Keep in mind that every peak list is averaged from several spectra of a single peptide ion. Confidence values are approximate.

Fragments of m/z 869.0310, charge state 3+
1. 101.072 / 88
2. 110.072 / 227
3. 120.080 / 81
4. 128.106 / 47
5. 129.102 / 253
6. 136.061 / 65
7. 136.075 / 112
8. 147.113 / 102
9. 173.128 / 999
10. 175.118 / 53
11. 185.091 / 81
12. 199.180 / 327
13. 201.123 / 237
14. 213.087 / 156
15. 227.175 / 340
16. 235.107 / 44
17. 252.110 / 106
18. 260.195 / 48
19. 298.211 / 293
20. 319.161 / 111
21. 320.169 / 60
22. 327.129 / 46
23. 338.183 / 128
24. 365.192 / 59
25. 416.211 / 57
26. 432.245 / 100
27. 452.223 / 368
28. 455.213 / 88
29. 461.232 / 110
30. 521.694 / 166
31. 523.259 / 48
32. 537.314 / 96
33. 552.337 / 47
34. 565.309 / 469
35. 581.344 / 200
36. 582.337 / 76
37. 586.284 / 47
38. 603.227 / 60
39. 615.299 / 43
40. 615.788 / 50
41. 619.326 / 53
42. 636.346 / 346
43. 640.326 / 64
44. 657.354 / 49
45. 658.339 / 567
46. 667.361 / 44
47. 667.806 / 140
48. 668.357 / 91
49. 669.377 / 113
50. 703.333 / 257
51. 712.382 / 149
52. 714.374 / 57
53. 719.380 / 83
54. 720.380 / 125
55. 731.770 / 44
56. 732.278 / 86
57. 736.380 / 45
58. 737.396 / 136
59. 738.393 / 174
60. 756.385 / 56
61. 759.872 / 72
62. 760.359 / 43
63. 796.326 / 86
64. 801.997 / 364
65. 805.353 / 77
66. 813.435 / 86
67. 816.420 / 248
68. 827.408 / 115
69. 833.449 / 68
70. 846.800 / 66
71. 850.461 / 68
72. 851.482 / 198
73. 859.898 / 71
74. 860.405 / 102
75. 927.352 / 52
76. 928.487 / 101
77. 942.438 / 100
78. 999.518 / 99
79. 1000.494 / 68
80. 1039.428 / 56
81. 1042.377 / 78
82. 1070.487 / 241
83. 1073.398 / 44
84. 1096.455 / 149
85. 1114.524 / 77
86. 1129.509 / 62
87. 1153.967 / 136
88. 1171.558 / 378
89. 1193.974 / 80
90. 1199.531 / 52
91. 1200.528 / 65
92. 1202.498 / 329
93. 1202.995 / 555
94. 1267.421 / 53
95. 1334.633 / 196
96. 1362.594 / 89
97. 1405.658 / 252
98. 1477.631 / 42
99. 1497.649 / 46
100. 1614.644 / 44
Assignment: TVPDN[Deamidated]GNYEHDYEGADDMPSHIK
Chance of being right: 95%
PTMs: deamidation on N5 | Formula: C110H157N29O43S | Theoretical neutral mass: 2604.0711 Da | Bonds covered: 12 of 22 | Protein's organism: Escherichia coli | Order taken from the database: T1-V2, P3-N5, G6-H10, G14-A15, P19-H21
Ions assigned: {"110.072": "imm H", "129.102": "y1-H2O", "136.075": "imm Y", "147.113": "y1", "173.128": "a2", "201.123": "b2", "260.195": "y2", "320.169": "int. SHI-H2O", "338.183": "int. SHI", "581.344": "y5", "582.337": "y5 isotope", "712.382": "y6", "827.408": "y7", "942.438": "y8", "1039.428": "y18++", "1070.487": "y10", "1193.974": "y21-H2O++", "1199.531": "y11", "1200.528": "y11 isotope", "1202.995": "y21++", "1362.594": "y12", "1477.631": "y13"}

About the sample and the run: Organism: Escherichia coli. The peptide ions were fragmented by HCD.